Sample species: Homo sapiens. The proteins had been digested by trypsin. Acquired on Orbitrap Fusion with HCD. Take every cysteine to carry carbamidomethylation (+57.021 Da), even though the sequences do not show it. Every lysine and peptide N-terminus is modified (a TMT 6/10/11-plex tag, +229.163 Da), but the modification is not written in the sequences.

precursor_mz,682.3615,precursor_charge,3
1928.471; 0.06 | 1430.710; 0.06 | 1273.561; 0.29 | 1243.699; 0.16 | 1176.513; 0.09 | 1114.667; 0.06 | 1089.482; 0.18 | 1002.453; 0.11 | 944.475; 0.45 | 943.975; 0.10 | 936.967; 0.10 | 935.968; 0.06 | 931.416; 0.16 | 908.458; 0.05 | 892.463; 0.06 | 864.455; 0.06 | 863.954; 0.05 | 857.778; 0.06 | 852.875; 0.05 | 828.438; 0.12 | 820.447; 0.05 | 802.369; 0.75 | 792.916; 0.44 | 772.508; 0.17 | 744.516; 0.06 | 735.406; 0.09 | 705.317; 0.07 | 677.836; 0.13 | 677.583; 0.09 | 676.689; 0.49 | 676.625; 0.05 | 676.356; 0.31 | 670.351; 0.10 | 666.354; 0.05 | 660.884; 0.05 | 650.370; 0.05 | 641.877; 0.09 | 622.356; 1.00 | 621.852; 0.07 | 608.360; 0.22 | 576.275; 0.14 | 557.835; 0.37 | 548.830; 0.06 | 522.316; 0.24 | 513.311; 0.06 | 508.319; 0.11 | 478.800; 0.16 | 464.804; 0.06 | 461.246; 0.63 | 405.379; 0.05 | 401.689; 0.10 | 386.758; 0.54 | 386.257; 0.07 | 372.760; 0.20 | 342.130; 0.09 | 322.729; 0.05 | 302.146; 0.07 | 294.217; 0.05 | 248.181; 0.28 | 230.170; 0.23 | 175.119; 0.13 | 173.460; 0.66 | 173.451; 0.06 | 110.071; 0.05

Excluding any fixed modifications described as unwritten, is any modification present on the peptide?
Modifications to report: none.

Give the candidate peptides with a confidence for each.
KGQPSSAEPEDAAGSR [near certain, 99%]

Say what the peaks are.
175.119 y1 | 461.246 y5 | 576.275 y6 | 705.317 y7 | 802.369 y8 | 401.689 y8++ | 931.416 y9 | 1002.453 y10 | 1089.482 y11 | 1176.513 y12 | 1273.561 y13 | 294.217 b1++ | 322.729 b2++ | 772.508 b3 | 386.758 b3++ | 478.800 b5++ | 522.316 b6++ | 1114.667 b7 | 557.835 b7++ | 1243.699 b8 | 622.356 b8++ | 735.406 b10++ | 792.916 b11++ | 828.438 b12++ | 863.954 b13++ | 892.463 b14++ | 302.146 y3-NH3 | 513.311 b6-H2O++ | 548.830 b7-H2O++ | 744.516 a3 | 676.356 p-H2O+++ | 676.689 p-NH3+++ | 342.130 internal PED | 230.170 tag ion | 864.455 b13++ 13C

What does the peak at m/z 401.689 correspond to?
m/z 401.689, ion y8++, the last 8 residues (PEDAAGSR), charge 2+.